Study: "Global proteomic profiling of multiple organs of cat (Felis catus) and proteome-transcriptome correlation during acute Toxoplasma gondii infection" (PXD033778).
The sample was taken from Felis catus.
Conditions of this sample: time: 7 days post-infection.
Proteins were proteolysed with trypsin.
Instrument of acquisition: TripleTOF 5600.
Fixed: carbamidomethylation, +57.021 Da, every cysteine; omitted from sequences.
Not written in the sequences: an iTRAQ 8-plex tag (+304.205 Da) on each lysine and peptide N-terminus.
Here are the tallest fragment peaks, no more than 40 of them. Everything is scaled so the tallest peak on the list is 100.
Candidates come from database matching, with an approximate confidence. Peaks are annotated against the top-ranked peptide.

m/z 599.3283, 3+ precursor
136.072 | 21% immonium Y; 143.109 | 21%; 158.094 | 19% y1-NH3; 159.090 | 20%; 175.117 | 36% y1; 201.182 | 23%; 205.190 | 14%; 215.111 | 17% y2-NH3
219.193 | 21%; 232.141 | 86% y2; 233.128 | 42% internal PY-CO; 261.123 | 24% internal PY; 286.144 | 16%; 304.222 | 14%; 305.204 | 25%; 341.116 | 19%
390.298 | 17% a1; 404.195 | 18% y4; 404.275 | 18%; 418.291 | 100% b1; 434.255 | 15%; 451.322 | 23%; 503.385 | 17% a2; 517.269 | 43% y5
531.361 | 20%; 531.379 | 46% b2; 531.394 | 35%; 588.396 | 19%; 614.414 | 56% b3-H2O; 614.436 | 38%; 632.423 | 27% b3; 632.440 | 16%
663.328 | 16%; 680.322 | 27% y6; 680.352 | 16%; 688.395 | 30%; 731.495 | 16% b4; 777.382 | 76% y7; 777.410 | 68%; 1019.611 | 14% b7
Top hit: LLTVSSNPYLGDGR (99%)
Monoisotopic mass: 1794.9783 Da
Bonds covered: 10 of 13
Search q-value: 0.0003
Organism: Felis catus
Measured neutral mass: 1794.963 Da
Residues the ladder does not order: S5-N7, G11-D12